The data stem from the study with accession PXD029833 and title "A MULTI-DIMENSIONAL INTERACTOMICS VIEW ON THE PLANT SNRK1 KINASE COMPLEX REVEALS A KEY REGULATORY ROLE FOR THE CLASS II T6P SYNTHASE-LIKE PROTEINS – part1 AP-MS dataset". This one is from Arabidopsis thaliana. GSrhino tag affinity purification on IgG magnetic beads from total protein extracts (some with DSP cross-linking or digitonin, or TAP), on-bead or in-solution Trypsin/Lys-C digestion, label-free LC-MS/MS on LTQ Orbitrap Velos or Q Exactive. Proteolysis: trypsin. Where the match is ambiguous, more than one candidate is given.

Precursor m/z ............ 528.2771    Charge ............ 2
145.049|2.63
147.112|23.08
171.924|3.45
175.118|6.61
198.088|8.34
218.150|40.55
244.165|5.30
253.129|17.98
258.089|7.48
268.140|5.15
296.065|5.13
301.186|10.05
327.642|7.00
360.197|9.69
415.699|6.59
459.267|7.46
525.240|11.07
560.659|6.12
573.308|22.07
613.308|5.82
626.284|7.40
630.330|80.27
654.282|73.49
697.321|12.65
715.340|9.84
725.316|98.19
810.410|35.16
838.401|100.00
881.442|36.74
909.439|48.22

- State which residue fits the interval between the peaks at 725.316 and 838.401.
  The observed gap, 113.085, agrees with the residue mass of leucine or isoleucine (L/I), 113.084.

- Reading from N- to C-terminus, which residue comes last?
  Lysine [K].

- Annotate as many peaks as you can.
  147.112 = y1, 218.150 = y2, 268.140 = b2, 525.240 = b4, 654.282 = b5, 327.642 = b5^2+, 725.316 = b6, 838.401 = b7, 909.439 = b8, 626.284 = a5, 697.321 = a6, 810.410 = a7, 881.442 = a8

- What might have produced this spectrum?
  [-17.0265]-QREQEALAK
Match probability: 99%
Runners-up: none found

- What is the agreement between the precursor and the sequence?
  Taking 528.2776 as the calculated m/z, the error equals -1.0 ppm.

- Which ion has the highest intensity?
  The ion b7 accounts for m/z 838.401: the first 7 residues (QREQEAL), charge 1+.